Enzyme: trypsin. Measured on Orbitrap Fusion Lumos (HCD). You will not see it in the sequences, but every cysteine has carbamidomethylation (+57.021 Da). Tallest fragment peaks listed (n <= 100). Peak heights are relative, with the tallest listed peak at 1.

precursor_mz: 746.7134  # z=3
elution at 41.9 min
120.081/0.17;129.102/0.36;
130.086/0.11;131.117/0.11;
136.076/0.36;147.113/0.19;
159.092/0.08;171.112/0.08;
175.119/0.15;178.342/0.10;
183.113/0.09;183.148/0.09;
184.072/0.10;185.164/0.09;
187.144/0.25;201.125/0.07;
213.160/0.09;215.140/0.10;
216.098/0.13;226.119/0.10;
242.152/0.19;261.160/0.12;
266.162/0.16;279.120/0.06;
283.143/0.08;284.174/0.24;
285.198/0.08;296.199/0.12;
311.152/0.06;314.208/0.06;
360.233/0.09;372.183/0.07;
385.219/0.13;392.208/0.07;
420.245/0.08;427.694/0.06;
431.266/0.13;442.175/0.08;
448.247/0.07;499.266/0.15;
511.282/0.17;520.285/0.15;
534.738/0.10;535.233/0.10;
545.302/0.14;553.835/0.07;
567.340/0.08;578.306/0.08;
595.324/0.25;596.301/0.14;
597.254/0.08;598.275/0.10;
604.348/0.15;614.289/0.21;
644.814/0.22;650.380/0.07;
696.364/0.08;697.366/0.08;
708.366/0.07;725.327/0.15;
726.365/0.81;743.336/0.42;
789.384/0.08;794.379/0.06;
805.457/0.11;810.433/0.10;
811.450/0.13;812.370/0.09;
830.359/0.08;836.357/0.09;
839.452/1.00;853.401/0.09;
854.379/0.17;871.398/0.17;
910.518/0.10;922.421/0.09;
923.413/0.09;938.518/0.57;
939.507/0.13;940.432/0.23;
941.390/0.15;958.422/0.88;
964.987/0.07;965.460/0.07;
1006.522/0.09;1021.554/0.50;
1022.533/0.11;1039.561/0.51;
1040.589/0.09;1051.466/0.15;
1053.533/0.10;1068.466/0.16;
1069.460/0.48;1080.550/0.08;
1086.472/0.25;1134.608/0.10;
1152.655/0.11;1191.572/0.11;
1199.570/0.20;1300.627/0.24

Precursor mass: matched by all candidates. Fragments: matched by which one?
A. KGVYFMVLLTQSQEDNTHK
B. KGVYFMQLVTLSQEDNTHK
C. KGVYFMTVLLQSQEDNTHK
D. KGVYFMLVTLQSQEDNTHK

Answer: D
Count of matched b and y ions: 16 for A, 12 for B, 17 for C and 20 for D.

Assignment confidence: secure, 99%
Marked peaks:
- immonium F, 120.081
- y1-H2O, 129.102
- y1-NH3, 130.086
- immonium Y, 136.076
- y1, 147.113
- int(VT-H2O), 183.113
- int(LV-CO), 185.164
- int(TL-CO), 187.144
- int(VT), 201.125
- int(LV), 213.160
- int(TL), 215.140
- int(QS), 216.098
- int(LQ), 242.152
- y2-H2O, 266.162
- y2, 284.174
- b3, 285.198
- int(LVT-H2O), 296.199
- int(LVT), 314.208
- y3, 385.219
- y7-NH3++, 427.694
- b4, 448.247
- y4, 499.266
- b9-H2O++, 511.282
- b9++, 520.285
- y9-H2O++, 534.738
- y9-NH3++, 535.233
- b5-NH3, 578.306
- b5, 595.324
- y5-NH3, 597.254
- y5, 614.289
- b6-H2O, 708.366
- y6-H2O, 725.327
- b6, 726.365
- y6, 743.336
- a7, 811.450
- b7, 839.452
- y7-NH3, 854.379
- y7, 871.398
- a8, 910.518
- b8, 938.518
- y8-NH3, 941.390
- y8, 958.422
- b9-H2O, 1021.554
- b9-NH3, 1022.533
- b9, 1039.561
- y9-H2O, 1068.466
- y9-NH3, 1069.460
- y9, 1086.472
- b10, 1152.655
- y10, 1199.570
- y11, 1300.627